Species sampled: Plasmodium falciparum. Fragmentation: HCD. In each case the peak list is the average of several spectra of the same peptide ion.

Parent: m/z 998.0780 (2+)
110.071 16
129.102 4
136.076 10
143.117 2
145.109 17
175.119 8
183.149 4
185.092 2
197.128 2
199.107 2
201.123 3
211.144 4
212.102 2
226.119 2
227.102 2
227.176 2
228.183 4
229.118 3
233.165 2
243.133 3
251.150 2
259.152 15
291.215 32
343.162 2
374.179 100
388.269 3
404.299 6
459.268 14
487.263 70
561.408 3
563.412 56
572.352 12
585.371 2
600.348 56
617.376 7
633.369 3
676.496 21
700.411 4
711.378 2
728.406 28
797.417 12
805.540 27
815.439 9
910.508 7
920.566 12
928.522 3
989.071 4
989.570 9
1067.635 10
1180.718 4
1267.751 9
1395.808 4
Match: [iTRAQ4plex]-NDLLQSLFDEIK[iTRAQ4plex]K[iTRAQ4plex]
Confidence in the match: 0.99
Competing matches: -
Formula: C82[13C]9H151N20[15N]3O26
Monoisotopic mass: 1994.1414 Da
Share of listed intensity explained: 84%
Peak assignments:
374.179	b2
487.263	b3
563.412	y2
600.348	b4
291.215	y1
728.406	b5
805.540	y4
676.496	y3
145.109	whole tag
259.152	b1
459.268	a3
572.352	a4
920.566	y5
1067.635	y6
815.439	b6
989.570	precursor-NH3++
1267.751	y8
910.508	b7-H2O
1180.718	y7
700.411	a5
1395.808	y9
989.071	precursor-H2O++
201.123	SL internal
229.118	DL internal
928.522	b7
243.133	EI internal
711.378	b5-NH3
227.176	LL internal